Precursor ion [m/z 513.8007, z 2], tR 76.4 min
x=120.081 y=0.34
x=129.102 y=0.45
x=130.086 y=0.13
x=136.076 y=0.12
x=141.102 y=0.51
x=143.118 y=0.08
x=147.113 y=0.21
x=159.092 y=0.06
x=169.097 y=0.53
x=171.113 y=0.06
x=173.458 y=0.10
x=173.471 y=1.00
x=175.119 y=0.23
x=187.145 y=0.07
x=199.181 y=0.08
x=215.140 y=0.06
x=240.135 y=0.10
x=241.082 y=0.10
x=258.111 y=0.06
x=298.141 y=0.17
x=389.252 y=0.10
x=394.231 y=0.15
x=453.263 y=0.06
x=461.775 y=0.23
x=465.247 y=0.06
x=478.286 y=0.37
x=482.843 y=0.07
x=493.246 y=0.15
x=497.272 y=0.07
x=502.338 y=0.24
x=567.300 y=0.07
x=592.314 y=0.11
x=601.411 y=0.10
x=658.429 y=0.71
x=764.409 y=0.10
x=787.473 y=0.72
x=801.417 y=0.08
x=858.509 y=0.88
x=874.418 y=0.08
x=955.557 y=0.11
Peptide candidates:
1. APAEGVLTLR - high, 99%
Monoisotopic mass: 1025.5869 Da
Precursor error: -0.1 ppm
Backbone bonds with an ion: 8 of 9
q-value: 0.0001
Source protein: Epidermal growth factor receptor kinase substrate 8-like protein 2 (EPS8L2, Q9H6S3)
Location: 296-305
Annotation:
x=120.081 y=0.34 (?)
x=129.102 y=0.45 (?)
x=130.086 y=0.13 (?)
x=136.076 y=0.12 (?)
x=141.102 y=0.51 (a2)
x=143.118 y=0.08 (?)
x=147.113 y=0.21 (?)
x=159.092 y=0.06 (?)
x=169.097 y=0.53 (b2)
x=171.113 y=0.06 (?)
x=173.458 y=0.10 (?)
x=173.471 y=1.00 (?)
x=175.119 y=0.23 (y1)
x=187.145 y=0.07 (internal LT-CO)
x=199.181 y=0.08 (?)
x=215.140 y=0.06 (internal LT)
x=240.135 y=0.10 (b3)
x=241.082 y=0.10 (?)
x=258.111 y=0.06 (internal AEG)
x=298.141 y=0.17 (internal PAE)
x=389.252 y=0.10 (y3)
x=394.231 y=0.15 (?)
x=453.263 y=0.06 (?)
x=461.775 y=0.23 (?)
x=465.247 y=0.06 (?)
x=478.286 y=0.37 (y9²⁺)
x=482.843 y=0.07 (?)
x=493.246 y=0.15 (?)
x=497.272 y=0.07 (?)
x=502.338 y=0.24 (y4)
x=567.300 y=0.07 (?)
x=592.314 y=0.11 (?)
x=601.411 y=0.10 (y5)
x=658.429 y=0.71 (y6)
x=764.409 y=0.10 (?)
x=787.473 y=0.72 (y7)
x=801.417 y=0.08 (?)
x=858.509 y=0.88 (y8)
x=874.418 y=0.08 (?)
x=955.557 y=0.11 (y9)

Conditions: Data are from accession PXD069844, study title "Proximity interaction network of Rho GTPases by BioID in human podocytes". The biological source of the sample is Homo sapiens. Conditions of this sample: material: immortalized podocytes, streptavidin pulldown; treatment: BioID bait Cdc42; genotype: wild type. Protein digestion was performed with trypsin. Measured on Orbitrap Fusion.